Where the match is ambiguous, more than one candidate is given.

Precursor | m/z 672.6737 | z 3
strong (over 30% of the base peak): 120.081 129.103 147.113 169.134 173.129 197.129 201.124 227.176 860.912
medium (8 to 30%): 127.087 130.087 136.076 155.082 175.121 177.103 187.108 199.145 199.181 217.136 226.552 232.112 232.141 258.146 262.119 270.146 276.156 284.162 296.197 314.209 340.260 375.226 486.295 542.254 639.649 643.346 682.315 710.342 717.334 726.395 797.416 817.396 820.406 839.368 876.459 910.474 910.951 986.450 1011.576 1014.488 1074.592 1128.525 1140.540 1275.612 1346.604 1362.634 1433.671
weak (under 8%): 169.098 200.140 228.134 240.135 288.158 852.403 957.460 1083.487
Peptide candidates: {"VPVSSLASFNGHC(cam)WVVEK": "secure, 99%"}
Modified residues: carbamidomethylation on C13; Formula: C91H138N24O26S; Calculated mass: 2014.9935 Da; Mass error: +2.9 ppm; Intensity explained: 64%; Cleavages seen: 14 of 17; Measured neutral mass: 2014.999 Da
Ion assignments:
y1: 147.113
y2: 276.156
y3: 375.226
y6: 820.406
y7: 957.460
y8: 1014.488
y9: 1128.525
y10: 1275.612
y11: 1362.634
y12: 1433.671
y12^2: 717.334
y14^2: 817.396
y15^2: 860.912
y17^3: 639.649
b2: 197.129
b3: 296.197
y1-H2O: 129.103
y1-NH3: 130.087
y2-H2O: 258.146
y5-NH3: 643.346
y15-NH3^2: 852.403
a2: 169.134
internal-VS-H2O: 169.098
internal-SL-CO: 173.129
internal-VS: 187.108
internal-VV: 199.145
internal-SL: 201.124
internal-FN: 262.119
internal-SSL-H2O: 270.146
internal-PVS: 284.162
internal-SSL: 288.158
imm F: 120.081

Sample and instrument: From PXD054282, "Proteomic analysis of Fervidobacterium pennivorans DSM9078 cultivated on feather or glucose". The sample originates from Fervidobacterium pennivorans DSM 9078. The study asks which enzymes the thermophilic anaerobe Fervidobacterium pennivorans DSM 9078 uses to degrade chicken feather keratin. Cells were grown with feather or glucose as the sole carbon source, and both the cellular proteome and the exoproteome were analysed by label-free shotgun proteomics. Conditions of this sample: strain: DSM 9078; genome: CP003260. Digest: trypsin. The mass spectrometer was Orbitrap Exploris 480.